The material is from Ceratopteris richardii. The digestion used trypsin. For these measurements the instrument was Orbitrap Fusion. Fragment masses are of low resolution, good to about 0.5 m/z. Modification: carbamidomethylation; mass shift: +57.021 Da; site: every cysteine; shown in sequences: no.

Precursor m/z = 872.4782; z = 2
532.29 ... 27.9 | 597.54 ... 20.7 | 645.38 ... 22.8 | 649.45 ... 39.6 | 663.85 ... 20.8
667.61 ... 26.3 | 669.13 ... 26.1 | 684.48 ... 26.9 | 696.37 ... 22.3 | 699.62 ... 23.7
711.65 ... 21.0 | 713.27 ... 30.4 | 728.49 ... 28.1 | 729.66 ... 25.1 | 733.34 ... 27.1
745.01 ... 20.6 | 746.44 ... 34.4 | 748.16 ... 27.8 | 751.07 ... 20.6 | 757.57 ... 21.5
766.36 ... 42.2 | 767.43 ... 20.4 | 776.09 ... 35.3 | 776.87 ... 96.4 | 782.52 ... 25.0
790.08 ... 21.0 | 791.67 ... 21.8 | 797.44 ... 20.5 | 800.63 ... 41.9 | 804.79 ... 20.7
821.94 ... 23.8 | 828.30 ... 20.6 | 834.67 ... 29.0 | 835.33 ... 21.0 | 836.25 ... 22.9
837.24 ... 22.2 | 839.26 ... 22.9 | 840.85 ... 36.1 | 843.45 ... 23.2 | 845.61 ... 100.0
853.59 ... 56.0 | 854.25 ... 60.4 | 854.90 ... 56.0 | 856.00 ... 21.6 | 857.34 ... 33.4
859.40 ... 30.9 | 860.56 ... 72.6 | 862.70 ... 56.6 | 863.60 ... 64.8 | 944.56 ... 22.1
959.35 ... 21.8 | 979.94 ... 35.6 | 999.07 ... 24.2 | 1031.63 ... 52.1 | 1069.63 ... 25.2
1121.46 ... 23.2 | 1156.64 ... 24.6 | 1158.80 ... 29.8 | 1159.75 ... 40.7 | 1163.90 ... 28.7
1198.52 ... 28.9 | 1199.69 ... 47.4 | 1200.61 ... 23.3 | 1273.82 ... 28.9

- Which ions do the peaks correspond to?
  y5 (532.29) | y6 (645.38) | y7 (746.44) | y8 (845.61) | y9 (944.56) | y10 (1031.63) | y12 (1159.75) | y13 (1273.82) | y15^2 (766.36) | b7 (713.27) | b8 (800.63) | y7-H2O (728.49) | b7-NH3 (696.37) | b8-H2O (782.52) | precursor-H2O^2 (863.60)

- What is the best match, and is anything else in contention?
  LVEENGASVVTLASNLK (prob. 99%)

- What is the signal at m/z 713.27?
  The m/z 713.27 peak is b7, meaning the first 7 residues (LVEENGA), charge 1+.

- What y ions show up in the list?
  y5, y6, y7, y8, y9, y10, y12, y13 and y15.

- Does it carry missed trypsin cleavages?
  Zero missed sites.

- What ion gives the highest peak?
  m/z 845.61 is due to y8, that is, the last 8 residues (VTLASNLK), charge 1+.